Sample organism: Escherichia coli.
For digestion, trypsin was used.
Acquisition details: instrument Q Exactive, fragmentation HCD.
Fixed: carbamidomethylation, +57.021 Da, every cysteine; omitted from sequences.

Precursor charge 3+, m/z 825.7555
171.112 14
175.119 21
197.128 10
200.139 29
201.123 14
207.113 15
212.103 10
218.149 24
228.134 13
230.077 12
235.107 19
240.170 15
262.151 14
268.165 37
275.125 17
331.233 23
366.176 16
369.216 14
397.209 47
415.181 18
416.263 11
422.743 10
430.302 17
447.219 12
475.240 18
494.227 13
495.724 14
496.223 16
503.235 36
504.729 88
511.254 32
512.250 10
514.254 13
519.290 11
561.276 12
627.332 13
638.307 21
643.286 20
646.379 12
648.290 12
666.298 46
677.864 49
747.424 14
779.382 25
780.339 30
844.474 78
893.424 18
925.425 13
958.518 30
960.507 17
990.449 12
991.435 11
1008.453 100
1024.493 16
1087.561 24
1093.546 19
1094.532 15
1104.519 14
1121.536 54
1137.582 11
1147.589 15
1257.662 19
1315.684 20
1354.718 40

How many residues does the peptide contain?
Length: 22 residues.

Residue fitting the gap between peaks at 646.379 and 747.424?
The gap equals 101.045 and corresponds to threonine (T), which has a residue mass of 101.048.

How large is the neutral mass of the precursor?
2474.245 Da; that is (m/z − 1.00728) times 3.

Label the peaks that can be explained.
218.149 → y2
331.233 → y3
430.302 → y4
646.379 → y6
747.424 → y7
844.474 → y8
422.743 → y8 2+
958.518 → y9
1087.561 → y10
1257.662 → y12
1354.718 → y13
677.864 → y13 2+
366.176 → b3
503.235 → b4
666.298 → b5
779.382 → b6
893.424 → b7
447.219 → b7 2+
1008.453 → b8
504.729 → b8 2+
1121.536 → b9
561.276 → b9 2+
638.307 → b11 2+
200.139 → y2-H2O
648.290 → b5-H2O
990.449 → b8-H2O
495.724 → b8-H2O 2+
1104.519 → b9-NH3
201.123 → a2
475.240 → a4
1093.546 → a9
171.112 → GL internal
212.103 → NP internal
228.134 → LN internal
230.077 → ND internal
268.165 → IPG internal
275.125 → HH internal
397.209 → PGLE internal
415.181 → PTSE internal
511.254 → PGLEN internal
627.332 → PTSEVL internal
496.223 → b8-H2O 2+ iso1

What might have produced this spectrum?
LDHHYLNDIPGLENPTSEVLAK 0.99

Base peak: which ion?
mz=1008.453; ion=b8; description=the first 8 residues (LDHHYLND), charge 1+